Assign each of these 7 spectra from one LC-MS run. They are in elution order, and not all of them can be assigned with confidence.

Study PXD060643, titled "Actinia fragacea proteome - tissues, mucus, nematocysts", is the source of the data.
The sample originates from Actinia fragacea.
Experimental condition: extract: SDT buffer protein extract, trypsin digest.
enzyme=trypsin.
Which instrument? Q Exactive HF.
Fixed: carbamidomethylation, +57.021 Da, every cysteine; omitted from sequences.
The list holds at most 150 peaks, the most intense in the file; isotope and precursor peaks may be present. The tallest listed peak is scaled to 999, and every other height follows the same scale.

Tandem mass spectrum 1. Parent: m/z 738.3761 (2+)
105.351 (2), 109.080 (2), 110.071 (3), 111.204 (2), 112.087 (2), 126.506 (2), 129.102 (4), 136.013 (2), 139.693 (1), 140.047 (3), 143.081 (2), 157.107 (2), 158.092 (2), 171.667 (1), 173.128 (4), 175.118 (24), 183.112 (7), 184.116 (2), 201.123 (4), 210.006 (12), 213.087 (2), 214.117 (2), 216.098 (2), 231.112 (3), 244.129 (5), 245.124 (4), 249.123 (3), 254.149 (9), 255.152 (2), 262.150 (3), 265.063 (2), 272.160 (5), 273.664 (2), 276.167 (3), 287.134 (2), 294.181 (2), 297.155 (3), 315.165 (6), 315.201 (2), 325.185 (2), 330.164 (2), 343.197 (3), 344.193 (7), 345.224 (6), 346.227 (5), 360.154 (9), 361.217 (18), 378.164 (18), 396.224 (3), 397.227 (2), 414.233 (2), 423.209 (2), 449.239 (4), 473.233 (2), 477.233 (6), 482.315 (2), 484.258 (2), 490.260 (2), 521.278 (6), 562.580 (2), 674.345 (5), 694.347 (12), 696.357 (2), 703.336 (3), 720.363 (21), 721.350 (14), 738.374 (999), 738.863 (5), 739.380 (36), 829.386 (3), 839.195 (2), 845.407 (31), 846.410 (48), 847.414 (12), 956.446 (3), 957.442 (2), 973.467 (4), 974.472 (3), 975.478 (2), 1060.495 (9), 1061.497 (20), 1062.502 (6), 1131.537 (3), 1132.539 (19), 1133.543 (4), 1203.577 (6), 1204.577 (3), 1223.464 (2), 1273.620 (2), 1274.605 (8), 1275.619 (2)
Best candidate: VTAAASQPQNTETR with an M+2 precursor
Est. probability: 99%
Identified fragments: y7+ M+1 846.41 | y7+ 845.41 | y1+ 175.12 | y9+ M+1 1061.50 | y10+ M+1 1132.54 | y7+ M+2 847.41 | b3-H2O+ 254.15 | y9+ 1060.50 | b2-H2O+ 183.11 | internal TAAA 315.17 | y9+ M+2 1062.50 | b3+ 272.16 | internal TAA 244.13 | y10+ M+2 1133.54 | b2+ 201.12 | a2+ 173.13 | y8+ 973.47 | y8+ M+1 974.47 | y2+ 276.17 | b4+ 343.20 | y8-NH3+ 956.45 | b5-H2O+ 396.22 | y10+ 1131.54 | a4+ 315.20 | y8+ M+2 975.48 | y1-NH3+ 158.09 | y8-NH3+ M+1 957.44 | b3-H2O+ M+1 255.15 | y7++ 423.21 | b4-H2O+ 325.19 | b5+ 414.23 | y12+ 1273.62 | imm(R-NH3) 112.09 | b2-H2O+ M+1 184.12 | internal ASQ 287.13 | y1-H2O+ 157.11 | internal AAA 214.12

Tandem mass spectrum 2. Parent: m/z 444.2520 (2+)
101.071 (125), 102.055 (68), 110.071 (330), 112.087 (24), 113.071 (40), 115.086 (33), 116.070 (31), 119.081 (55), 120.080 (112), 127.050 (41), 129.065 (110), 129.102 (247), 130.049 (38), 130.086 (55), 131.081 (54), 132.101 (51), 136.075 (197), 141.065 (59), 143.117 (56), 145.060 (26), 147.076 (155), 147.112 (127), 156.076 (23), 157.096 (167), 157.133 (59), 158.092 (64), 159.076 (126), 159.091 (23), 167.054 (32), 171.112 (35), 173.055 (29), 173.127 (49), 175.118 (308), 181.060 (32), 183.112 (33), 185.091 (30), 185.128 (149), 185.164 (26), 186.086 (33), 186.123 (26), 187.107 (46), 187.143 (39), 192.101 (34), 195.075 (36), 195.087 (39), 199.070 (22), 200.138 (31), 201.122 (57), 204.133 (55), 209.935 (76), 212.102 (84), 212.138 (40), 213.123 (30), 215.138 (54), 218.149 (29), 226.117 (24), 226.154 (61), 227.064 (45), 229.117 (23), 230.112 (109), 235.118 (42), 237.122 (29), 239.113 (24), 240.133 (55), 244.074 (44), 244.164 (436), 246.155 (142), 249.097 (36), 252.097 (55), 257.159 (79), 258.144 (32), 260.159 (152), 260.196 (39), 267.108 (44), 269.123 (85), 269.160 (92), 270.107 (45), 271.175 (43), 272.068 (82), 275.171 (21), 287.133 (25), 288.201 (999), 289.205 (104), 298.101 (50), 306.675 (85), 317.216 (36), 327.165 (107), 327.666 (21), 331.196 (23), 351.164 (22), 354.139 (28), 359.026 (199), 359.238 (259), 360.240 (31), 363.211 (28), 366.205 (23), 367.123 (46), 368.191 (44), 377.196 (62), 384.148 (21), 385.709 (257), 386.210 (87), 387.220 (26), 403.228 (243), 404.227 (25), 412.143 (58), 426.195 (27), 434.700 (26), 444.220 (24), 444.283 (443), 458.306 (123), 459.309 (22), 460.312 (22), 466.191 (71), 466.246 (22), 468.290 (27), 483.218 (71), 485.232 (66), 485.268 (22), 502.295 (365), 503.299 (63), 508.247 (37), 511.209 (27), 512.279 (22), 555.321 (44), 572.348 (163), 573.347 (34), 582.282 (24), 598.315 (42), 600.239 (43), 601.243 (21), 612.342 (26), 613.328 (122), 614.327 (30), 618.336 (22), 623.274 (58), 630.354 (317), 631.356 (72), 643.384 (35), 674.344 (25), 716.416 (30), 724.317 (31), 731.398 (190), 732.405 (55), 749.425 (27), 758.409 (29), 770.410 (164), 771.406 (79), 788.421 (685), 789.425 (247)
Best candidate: VGTQVDLR
Est. probability: 99%
Identified fragments: y2+ 288.20 | y7+ 788.42 | y4+ 502.30 | y5+ 630.35 | y1+ 175.12 | y7-H2O++ 385.71 | a2+ 129.10 | y7+ M+1 789.43 | y3+ 403.23 | y6+ 731.40 | b2+ 157.10 | y7-H2O+ 770.41 | internal GT 159.08 | imm(Q) 101.07 | y5-NH3+ 613.33 | internal TQ 230.11 | y2+ M+1 289.21 | y7-H2O++ M+1 386.21 | internal GTQ-H2O 269.12 | y5-H2O++ 306.68 | internal TQ-H2O 212.10 | y5+ M+1 631.36 | y1-NH3+ 158.09 | y4+ M+1 503.30 | internal GT-H2O 141.07 | internal DL-CO 201.12 | b3-H2O+ 240.13 | y6+ M+1 732.41 | internal GT-CO 131.08 | b4-H2O+ 368.19 | y2-NH3+ 271.18 | b3+ 258.14 | y5-NH3+ M+1 614.33 | y5-H2O+ 612.34 | y3+ M+1 404.23 | internal GTQ 287.13 | b6-H2O+ 582.28 | imm(R-NH3) 112.09 | y6++ 366.21 | internal DL 229.12 | b5+ 485.27

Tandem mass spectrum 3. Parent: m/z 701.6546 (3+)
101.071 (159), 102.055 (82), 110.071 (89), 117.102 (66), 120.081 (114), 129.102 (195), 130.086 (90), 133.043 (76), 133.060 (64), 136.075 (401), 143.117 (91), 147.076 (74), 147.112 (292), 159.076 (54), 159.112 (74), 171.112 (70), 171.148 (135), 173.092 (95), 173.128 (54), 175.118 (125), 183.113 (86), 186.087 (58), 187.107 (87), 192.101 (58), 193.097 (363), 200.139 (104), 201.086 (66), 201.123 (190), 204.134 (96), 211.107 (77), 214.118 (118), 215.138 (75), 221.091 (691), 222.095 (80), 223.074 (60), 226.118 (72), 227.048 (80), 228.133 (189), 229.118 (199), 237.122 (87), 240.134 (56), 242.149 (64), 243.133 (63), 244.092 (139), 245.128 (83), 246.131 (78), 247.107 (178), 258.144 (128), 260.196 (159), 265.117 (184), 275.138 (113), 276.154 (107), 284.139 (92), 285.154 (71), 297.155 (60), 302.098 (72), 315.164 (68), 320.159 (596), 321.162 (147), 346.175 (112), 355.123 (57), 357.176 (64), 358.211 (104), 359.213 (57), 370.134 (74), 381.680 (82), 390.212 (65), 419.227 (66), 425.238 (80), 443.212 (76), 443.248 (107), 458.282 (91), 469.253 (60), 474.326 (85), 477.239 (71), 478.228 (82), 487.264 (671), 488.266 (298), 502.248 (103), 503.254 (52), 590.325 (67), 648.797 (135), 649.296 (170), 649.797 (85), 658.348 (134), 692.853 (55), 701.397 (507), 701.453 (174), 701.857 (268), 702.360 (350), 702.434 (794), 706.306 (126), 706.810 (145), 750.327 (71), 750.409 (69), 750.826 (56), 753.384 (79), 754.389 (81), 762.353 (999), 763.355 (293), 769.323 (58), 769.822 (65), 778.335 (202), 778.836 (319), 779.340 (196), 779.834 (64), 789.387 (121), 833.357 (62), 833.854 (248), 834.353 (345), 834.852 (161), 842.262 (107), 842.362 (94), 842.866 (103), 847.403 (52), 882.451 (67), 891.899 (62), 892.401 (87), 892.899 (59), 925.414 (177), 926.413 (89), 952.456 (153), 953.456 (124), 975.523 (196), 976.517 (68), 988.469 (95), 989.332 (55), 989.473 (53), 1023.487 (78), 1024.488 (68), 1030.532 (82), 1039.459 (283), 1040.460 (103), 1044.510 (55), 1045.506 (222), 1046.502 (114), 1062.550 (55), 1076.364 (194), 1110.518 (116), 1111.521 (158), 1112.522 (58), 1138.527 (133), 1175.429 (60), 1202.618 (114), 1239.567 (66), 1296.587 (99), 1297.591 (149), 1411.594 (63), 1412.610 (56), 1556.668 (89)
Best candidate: GYVVQGSN(deam)GESAYMRPEEK with an M+1 precursor
Est. probability: 90%
Identified fragments: b2+ 221.09 | b3+ 320.16 | imm(Y) 136.08 | a2+ 193.10 | y15-NH3++ M+1 834.35 | y14++ M+1 778.84 | y1+ 147.11 | y15-NH3++ 833.85 | y14++ 778.34 | y14++ M+2 779.34 | y1-H2O+ 129.10 | y11++ M+1 649.30 | y15-NH3++ M+2 834.85 | imm(Q) 101.07 | y9+ M+1 1111.52 | y7+ 952.46 | y11+ M+1 1297.59 | b3+ M+1 321.16 | y12++ M+1 706.81 | y11++ 648.80 | y5+ 658.35 | y2-H2O+ 258.14 | y12++ 706.31 | y7+ M+1 953.46 | y6+ 789.39 | y9+ 1110.52 | y2+ 276.15 | y15++ M+1 842.87 | y4+ 502.25 | y11+ 1296.59 | y15++ 842.36 | y1-NH3+ 130.09 | y16++ M+1 892.40 | y11++ M+2 649.80 | imm(E) 102.06 | b2+ M+1 222.10 | y8+ 1023.49 | internal N(deam)GE 302.10 | internal VQG 285.15 | y8+ M+1 1024.49 | b4+ 419.23 | y10+ 1239.57 | y14-NH3++ 769.82 | y12+ 1411.59 | y16++ 891.90 | y15-H2O++ 833.36 | y16++ M+2 892.90 | y14-H2O++ 769.32 | y9+ M+2 1112.52 | y4+ M+1 503.25

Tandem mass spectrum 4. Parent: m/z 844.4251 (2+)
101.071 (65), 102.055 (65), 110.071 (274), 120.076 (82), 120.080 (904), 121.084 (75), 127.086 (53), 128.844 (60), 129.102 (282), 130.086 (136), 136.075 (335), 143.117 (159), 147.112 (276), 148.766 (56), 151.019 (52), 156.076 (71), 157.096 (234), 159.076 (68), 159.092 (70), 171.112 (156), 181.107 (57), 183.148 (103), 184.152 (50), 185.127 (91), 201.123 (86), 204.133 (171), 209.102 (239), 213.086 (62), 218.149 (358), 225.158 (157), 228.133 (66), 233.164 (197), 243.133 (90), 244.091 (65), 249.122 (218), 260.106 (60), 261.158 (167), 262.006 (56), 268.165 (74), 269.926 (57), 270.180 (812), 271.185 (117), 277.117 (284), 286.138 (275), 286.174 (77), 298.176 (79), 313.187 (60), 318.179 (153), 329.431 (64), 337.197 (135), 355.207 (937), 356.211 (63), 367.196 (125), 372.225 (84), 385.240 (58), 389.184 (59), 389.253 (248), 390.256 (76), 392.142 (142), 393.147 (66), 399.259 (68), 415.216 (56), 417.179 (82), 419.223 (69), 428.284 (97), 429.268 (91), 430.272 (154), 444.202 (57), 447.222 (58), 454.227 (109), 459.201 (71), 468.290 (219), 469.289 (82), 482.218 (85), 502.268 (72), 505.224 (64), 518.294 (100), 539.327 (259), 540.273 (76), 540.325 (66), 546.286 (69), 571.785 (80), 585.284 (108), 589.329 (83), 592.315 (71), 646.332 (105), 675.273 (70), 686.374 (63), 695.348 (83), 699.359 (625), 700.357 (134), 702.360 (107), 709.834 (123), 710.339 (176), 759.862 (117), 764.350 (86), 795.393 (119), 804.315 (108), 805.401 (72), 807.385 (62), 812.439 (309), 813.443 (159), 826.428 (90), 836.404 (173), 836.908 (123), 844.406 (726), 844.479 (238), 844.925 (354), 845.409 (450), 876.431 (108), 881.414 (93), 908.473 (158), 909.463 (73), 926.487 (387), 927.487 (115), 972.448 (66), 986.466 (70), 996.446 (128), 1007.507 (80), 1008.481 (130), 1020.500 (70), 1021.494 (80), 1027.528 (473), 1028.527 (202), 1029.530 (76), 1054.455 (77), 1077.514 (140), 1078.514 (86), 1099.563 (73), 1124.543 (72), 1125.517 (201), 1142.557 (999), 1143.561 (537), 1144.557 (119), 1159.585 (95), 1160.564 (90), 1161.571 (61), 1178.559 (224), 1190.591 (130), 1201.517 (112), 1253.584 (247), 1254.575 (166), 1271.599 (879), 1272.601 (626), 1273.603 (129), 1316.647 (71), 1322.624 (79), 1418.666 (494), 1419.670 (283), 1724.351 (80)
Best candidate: VGLFEDTNLCAIHAK
Est. probability: 99%
Identified fragments: y10+ 1142.56 | y3+ 355.21 | imm(F) 120.08 | y11+ 1271.60 | b3+ 270.18 | y11+ M+1 1272.60 | y6+ 699.36 | y10+ M+1 1143.56 | y12+ 1418.67 | y9+ 1027.53 | y8+ 926.49 | y2+ 218.15 | y7+ 812.44 | internal FE 277.12 | y12+ M+1 1419.67 | a2+ 129.10 | y1+ 147.11 | imm(H) 110.07 | y5+ 539.33 | y11-H2O+ 1253.58 | internal HA 209.10 | b2+ 157.10 | y4+ 468.29 | internal FE-CO 249.12 | y9+ M+1 1028.53 | internal LF-CO 233.16 | y12++ M+1 710.34 | internal LF 261.16 | internal GL-CO 143.12 | y7+ M+1 813.44 | internal GL 171.11 | internal GLF 318.18 | internal FED 392.14 | y1-NH3+ 130.09 | y3-H2O+ 337.20 | y6+ M+1 700.36 | y11+ M+2 1273.60 | y12++ 709.83 | y10+ M+2 1144.56 | b3+ M+1 271.19 | y8+ M+1 927.49 | a5+ 518.29 | internal AI 185.13 | y2-NH3+ 201.12 | internal CAIH 482.22 | y4+ M+1 469.29 | y10++ 571.79 | y9+ M+2 1029.53 | imm(F) M+1 121.08 | y8-NH3+ 909.46 | y10-H2O+ 1124.54 | internal NLCA 459.20 | b5+ 546.29 | internal FED M+1 393.15 | y5+ M+1 540.33 | internal NL 228.13 | imm(E) 102.06 | internal LFED 505.22 | y3+ M+1 356.21 | internal GLFE 447.22 | internal HA-CO 181.11

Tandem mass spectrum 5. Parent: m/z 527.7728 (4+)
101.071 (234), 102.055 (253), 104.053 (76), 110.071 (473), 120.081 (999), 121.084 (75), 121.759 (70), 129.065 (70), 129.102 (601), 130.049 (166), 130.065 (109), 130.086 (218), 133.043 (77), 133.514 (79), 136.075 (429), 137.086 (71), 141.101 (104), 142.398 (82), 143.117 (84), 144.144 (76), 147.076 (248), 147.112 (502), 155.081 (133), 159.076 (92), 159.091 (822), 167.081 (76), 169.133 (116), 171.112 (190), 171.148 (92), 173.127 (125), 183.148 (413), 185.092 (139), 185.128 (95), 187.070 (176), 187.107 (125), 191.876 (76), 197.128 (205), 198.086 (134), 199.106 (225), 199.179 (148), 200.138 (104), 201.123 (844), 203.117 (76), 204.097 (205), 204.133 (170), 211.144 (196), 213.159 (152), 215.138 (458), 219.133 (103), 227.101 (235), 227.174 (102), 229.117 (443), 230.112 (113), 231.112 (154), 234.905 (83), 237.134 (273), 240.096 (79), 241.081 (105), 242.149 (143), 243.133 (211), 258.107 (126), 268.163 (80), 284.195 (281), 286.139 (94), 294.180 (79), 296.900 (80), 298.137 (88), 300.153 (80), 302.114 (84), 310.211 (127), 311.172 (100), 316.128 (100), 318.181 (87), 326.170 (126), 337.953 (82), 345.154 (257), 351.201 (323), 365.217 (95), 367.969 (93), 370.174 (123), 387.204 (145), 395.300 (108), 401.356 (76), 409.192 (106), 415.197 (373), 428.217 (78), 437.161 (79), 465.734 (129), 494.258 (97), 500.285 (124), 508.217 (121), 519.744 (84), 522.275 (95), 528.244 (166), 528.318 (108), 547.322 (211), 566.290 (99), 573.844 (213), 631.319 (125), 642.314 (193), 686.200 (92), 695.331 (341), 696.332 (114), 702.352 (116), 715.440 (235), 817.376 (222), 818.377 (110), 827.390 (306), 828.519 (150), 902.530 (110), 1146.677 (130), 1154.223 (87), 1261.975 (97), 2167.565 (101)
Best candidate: VHTVEEIQELLDAHEAFK
Est. probability: 99%
Identified fragments: imm(F) 120.08 | y1-H2O+ 129.10 | y1+ 147.11 | imm(H) 110.07 | b6+ 695.33 | b2+ 237.13 | imm(E) 102.06 | imm(Q) 101.07 | y7+ 817.38 | y1-NH3+ 130.09 | y11-NH3++ 642.31 | y8++ 465.73 | y5+ 631.32 | y6+ 702.35 | b6+ M+1 696.33 | y7+ M+1 818.38 | y7++ 409.19 | b5+ 566.29 | y4+ 494.26 | y3+ 365.22 | y9++ 522.28 | internal LDA 300.15 | y2+ 294.18 | imm(F) M+1 121.08

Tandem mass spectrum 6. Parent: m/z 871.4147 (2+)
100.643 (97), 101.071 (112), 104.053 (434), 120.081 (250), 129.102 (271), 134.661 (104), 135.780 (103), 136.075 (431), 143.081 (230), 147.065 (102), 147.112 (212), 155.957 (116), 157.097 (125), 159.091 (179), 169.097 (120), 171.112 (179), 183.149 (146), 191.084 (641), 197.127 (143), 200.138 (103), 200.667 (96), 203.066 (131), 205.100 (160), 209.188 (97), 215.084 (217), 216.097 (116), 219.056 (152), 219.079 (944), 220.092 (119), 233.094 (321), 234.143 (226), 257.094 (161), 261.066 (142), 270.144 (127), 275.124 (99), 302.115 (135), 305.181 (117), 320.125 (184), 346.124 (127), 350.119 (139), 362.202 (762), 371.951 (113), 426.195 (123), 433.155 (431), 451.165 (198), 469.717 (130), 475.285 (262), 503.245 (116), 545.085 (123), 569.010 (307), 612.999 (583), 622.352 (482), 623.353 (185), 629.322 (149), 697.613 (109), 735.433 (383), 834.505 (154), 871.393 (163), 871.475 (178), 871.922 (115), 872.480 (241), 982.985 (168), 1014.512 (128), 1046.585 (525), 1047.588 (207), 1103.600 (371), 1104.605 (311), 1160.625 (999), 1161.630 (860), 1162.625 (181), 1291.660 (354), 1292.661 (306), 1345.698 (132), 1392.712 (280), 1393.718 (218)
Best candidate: no confident match

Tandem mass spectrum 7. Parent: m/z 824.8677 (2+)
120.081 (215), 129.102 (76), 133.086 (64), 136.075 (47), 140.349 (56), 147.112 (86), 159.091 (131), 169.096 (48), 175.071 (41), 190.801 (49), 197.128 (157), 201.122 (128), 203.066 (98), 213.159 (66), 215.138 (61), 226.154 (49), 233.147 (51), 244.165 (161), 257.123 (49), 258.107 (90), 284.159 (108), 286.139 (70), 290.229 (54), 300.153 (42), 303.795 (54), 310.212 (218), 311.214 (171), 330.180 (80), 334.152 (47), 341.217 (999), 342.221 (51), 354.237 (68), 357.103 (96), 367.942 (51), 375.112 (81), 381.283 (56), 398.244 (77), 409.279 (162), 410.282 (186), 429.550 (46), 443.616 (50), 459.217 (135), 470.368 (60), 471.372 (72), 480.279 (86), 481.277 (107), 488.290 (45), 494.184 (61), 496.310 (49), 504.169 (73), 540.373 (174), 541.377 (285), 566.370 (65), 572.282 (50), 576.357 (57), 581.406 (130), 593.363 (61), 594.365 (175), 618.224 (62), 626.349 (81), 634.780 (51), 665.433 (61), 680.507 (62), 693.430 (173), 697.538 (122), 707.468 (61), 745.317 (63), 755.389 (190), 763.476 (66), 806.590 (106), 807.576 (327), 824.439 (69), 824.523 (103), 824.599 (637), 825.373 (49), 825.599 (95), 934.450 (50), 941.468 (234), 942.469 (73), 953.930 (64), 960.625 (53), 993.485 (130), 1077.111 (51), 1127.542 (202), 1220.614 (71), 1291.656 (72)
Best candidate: SDGDFWWEGLDPPK
Est. probability: 99%
Identified fragments: y3+ 341.22 | y8+ 941.47 | imm(F) 120.08 | y9+ 1127.54 | y7+ 755.39 | y2+ 244.17 | imm(W) 159.09 | b2+ 203.07 | b4-H2O+ 357.10 | y1+ 147.11 | y6+ 626.35 | b4+ 375.11 | y1-H2O+ 129.10 | b5-H2O+ 504.17 | y8+ M+1 942.47 | internal GLD 286.14 | y3+ M+1 342.22 | y2-H2O+ 226.15 | internal EGL 300.15 | a2+ 175.07